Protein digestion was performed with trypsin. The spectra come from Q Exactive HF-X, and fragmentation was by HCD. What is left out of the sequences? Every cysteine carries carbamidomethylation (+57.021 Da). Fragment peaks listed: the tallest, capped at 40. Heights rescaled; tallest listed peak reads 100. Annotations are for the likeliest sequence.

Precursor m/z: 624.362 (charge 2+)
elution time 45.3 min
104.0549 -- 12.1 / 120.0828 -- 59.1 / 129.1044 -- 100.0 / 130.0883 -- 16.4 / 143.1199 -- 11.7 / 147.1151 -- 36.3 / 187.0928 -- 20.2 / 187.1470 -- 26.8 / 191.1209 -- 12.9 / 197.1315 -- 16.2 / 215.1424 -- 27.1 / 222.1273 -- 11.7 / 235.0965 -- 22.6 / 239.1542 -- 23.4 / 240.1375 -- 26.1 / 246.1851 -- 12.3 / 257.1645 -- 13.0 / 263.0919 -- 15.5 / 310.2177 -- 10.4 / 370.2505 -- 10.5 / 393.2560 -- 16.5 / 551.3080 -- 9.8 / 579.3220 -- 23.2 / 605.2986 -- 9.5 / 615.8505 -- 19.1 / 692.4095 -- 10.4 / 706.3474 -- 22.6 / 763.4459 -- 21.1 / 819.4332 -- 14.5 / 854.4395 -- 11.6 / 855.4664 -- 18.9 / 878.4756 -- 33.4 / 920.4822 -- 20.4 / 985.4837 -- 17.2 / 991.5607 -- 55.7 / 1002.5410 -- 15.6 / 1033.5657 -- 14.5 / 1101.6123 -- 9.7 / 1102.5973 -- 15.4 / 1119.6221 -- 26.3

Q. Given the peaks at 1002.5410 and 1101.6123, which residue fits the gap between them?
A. Difference 99.0713, in line with valine (V) (residue mass 99.0684).

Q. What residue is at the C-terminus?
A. K, lysine.

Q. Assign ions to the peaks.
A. 147.1151 y1 +K, 246.1851 y2 +V, 393.2560 y3 +F, 579.3220 y5 +GE, 692.4095 y6 +L, 763.4459 y7 +A, 878.4756 y8 +D, 991.5607 y9 +I, 1119.6221 y10 +Q, 257.1645 b2 +KQ, 370.2505 b3 +I, 855.4664 b8, 1002.5410 b9 +F, 1101.6123 b10 +V, 551.3080 b10^2, 129.1044 y1-18, 130.0883 y1-17, 1102.5973 y10-17, 239.1542 b2-18, 240.1375 b2-17, 615.8505 precursor-17^2, 120.0828 immonium F

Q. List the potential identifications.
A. KQIDALGEFVK
Assignment confidence: 99%
Other contenders: none found
Probable second peptide in the scan: ITLTLTDANTGK, charge 2, m/z 624.36; its peaks: 215.1424 b2, 605.2986 y6, 706.3474 y7, 819.4332 y8, 920.4822 y9, 1033.5657 y10